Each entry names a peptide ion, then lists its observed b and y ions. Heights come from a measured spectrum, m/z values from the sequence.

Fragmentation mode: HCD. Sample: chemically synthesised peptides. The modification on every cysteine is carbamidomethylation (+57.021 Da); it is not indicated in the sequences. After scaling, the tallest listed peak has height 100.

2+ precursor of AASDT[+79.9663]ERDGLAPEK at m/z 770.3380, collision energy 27
143.081 | 3 (b(2))
147.113 | 15 (y(1))
276.155 | 3 (y(2))
373.208 | 100 (y(3))
444.245 | 19 (y(4))
507.764 | 6 (y(9)^2+)
598.271 | 10 (y(10)^2+)
614.351 | 19 (y(6))
655.785 | 5 (y(11)^2+)
699.301 | 29 (y(12)^2+)
729.378 | 5 (y(7))
734.819 | 6 (y(13)^2+)
811.298 | 4 (b(7))
885.479 | 7 (y(8))
926.325 | 13 (b(8))
1014.521 | 20 (y(9))
1096.431 | 16 (b(10))
1167.468 | 68 (b(11))
1393.563 | 10 (b(13))

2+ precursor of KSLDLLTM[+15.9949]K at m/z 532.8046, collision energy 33
147.113 | 72 (y(1))
216.134 | 19 (b(2))
294.148 | 39 (y(2))
329.218 | 6 (b(3))
395.196 | 56 (y(3))
444.245 | 17 (b(4))
508.280 | 33 (y(4))
621.364 | 33 (y(5))
670.413 | 22 (b(6))
736.391 | 36 (y(6))
771.461 | 17 (b(7))
849.475 | 42 (y(7))
918.496 | 31 (b(8))
936.507 | 100 (y(8))

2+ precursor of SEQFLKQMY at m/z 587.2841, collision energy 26
182.081 | 100 (y(1))
217.082 | 58 (b(2))
313.122 | 34 (y(2))
345.140 | 47 (b(3))
431.227 | 27 (b(7)^2+)
441.180 | 12 (y(3))
479.247 | 25 (y(7)^2+)
492.209 | 30 (b(4))
496.747 | 7 (b(8)^2+)
569.275 | 59 (y(4))
605.293 | 29 (b(5))
682.359 | 43 (y(5))
733.388 | 16 (b(6))
829.428 | 57 (y(6))
861.446 | 86 (b(7))
957.486 | 31 (y(7))
992.487 | 62 (b(8))

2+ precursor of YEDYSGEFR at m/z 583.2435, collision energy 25
175.119 | 2 (y(1))
293.113 | 49 (b(2))
322.187 | 5 (y(2))
408.140 | 29 (b(3))
451.230 | 2 (y(3))
508.251 | 21 (y(4))
571.203 | 3 (b(4))
595.283 | 41 (y(5))
658.235 | 2 (b(5))
758.347 | 27 (y(6))
873.374 | 100 (y(7))
1002.416 | 18 (y(8))

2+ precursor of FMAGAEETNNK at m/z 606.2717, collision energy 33
147.113 | 3 (y(1))
261.156 | 8 (y(2))
279.116 | 56 (b(2))
350.153 | 8 (b(3))
375.199 | 13 (y(3))
407.175 | 2 (b(4))
467.217 | 3 (y(9)^2+)
476.246 | 19 (y(4))
532.737 | 2 (y(10)^2+)
605.289 | 18 (y(5))
734.332 | 21 (y(6))
805.369 | 11 (y(7))
862.390 | 47 (y(8))
933.427 | 100 (y(9))
1064.468 | 8 (y(10))

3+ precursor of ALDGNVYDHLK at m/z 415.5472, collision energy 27
147.113 | 14 (y(1))
185.128 | 31 (b(2))
260.197 | 12 (y(2))
387.711 | 7 (y(6)^2+)
397.256 | 20 (y(3))
473.243 | 17 (y(8)^2+)
512.283 | 32 (y(4))
530.757 | 48 (y(9)^2+)
587.299 | 10 (y(10)^2+)
675.346 | 100 (y(5))
774.414 | 39 (y(6))
888.457 | 6 (y(7))
945.479 | 9 (y(8))